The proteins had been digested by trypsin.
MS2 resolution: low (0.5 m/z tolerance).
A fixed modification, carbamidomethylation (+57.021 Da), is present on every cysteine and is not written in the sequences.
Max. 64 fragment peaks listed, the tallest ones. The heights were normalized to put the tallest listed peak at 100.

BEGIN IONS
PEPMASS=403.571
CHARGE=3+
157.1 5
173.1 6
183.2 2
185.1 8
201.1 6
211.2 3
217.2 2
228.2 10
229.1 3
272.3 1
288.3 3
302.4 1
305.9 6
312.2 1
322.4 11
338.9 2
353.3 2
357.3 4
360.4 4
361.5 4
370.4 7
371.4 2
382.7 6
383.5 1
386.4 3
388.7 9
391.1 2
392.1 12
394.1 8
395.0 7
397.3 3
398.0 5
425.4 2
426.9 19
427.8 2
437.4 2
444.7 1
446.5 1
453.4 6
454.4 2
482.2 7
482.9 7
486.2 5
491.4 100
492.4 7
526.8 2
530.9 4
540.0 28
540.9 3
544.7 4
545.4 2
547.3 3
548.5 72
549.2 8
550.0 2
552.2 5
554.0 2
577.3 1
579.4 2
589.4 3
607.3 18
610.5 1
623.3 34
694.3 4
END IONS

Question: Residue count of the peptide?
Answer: Residue count: 10.

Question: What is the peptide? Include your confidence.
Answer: INELEPLKPR (high, 99%)

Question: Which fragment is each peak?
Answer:
491.4 → y8^2+
548.5 → y9^2+
426.9 → y7^2+
228.2 → b2
370.4 → y6^2+
305.9 → y5^2+
157.1 → y1-H2O
357.3 → b3

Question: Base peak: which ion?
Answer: The identity of the m/z 491.4 peak is y8^2+: the last 8 residues (ELEPLKPR), charge 2+.

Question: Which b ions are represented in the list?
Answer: b2 and b3.

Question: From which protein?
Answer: Neutral alpha-glucosidase AB (CGI_10028648, K1RB91), residues 94 to 103 (not unique: other genes encoding it, 1).